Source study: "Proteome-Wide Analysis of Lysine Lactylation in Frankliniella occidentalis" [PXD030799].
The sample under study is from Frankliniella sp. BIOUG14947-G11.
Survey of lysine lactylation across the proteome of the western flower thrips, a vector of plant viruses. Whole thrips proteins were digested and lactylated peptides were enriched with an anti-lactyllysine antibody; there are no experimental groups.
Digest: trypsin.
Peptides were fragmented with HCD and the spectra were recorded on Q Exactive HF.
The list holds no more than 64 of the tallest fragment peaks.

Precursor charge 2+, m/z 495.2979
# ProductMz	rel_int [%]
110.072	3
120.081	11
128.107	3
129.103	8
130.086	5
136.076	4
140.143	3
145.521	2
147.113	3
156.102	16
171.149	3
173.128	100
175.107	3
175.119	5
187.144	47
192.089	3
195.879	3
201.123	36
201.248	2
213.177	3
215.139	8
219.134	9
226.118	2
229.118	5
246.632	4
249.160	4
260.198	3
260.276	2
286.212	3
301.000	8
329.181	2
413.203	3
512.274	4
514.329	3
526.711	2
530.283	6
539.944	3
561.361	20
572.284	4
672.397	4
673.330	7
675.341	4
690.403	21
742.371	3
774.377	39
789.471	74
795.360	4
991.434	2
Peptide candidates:
1. TVVETK[+72.0211]IK | 0.75
2. none of these | 0.25
Ions assigned: 173.128 (a2) | 789.471 (y6) | 201.123 (b2) | 690.403 (y5) | 561.361 (y4) | 129.103 (y1-H2O) | 530.283 (b5) | 229.118 (internal VE) | 130.086 (y1-NH3) | 672.397 (y5-H2O) | 512.274 (b5-H2O) | 147.113 (y1) | 260.198 (y2)